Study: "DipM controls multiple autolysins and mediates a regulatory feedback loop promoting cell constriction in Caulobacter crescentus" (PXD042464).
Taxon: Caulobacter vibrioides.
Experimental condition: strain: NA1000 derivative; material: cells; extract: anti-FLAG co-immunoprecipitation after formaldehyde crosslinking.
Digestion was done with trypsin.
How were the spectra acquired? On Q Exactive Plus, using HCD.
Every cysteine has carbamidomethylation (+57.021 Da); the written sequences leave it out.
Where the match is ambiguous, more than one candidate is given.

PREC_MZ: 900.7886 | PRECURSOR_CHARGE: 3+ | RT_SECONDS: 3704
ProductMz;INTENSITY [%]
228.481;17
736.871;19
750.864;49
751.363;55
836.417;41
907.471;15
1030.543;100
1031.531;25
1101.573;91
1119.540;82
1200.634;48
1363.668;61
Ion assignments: [(1030.543, "y9"), (1101.573, "y10 +A"), (1200.634, "y11 +V"), (907.471, "b9"), (1119.540, "b11 +PD"), (1363.668, "b13 +PF"), (750.864, "b14++ +H"), (1031.531, "y19-NH3++"), (751.363, "b14++ isotope")]
Assignment: [Gln->pyro-Glu]-QADRPAALTPDPFHVAPALNEVMTR
Certainty: 0.90
Not ruled out: none
Modified residues: cyclisation to pyroglutamate on the N-terminus | Chemical formula: C119H186N34O36S | Calculated mass: 2699.3490 Da | Mass error: -1.8 ppm | Explained intensity: 87% | Source protein: Poly(3-hydroxyalkanoate) polymerase (CCNA_01444, A0A0H3C9D4) | Location: 112-136 | Taxon: Caulobacter vibrioides | Order taken from the database: Q1-T9, P10-D11, P12-F13, P17-R25